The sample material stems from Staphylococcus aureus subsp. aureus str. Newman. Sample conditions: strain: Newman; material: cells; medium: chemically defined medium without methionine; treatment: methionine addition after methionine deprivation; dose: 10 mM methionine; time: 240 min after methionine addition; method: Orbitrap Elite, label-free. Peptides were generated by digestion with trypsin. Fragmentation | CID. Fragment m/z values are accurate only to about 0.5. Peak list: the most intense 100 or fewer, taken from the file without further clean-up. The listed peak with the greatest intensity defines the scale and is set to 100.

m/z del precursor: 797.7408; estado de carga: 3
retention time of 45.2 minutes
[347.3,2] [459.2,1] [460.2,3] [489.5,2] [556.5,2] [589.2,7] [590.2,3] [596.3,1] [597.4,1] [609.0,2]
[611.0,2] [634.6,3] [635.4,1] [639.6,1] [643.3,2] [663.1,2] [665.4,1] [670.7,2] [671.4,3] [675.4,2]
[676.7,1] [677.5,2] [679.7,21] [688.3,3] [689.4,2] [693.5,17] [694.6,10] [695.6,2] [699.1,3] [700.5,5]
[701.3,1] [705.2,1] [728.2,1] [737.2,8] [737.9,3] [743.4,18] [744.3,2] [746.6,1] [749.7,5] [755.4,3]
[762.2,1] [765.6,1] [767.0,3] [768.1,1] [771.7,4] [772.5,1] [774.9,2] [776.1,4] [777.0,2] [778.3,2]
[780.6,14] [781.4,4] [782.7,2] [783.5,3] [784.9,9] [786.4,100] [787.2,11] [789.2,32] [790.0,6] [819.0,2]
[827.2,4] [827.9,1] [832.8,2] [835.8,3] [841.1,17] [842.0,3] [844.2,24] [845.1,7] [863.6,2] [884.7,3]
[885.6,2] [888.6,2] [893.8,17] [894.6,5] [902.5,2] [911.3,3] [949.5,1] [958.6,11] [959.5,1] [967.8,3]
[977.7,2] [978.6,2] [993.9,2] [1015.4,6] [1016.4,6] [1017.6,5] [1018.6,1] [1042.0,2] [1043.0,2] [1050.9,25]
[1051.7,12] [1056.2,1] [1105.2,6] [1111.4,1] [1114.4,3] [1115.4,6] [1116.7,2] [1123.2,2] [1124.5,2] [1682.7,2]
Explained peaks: y6 693.5, y6++ 347.3, y8 863.6, y9 977.7, y12++ 679.7, y13++ 737.2, y15++ 844.2, y16++ 893.8, y19++ 1050.9, y16-H2O++ 884.7, b5-NH3 589.2, b6-NH3 688.3, b7-NH3 789.2, b15-H2O++ 841.1, b5-NH3 iso1 590.2, y6 iso1 694.6, y9 iso1 978.6
Matches:
1. QYANEVTLDHNENGIPHALKK | 99%
Mods: none; Chemical formula: C104H163N31O34; Calculated mass: 2390.1979 Da; Share of listed intensity explained: 35%; Bonds covered: 8 of 20; From protein: Haloacid dehalogenase-like hydrolase (NWMN_1243, A0A0H3K7X2); Location: 245-265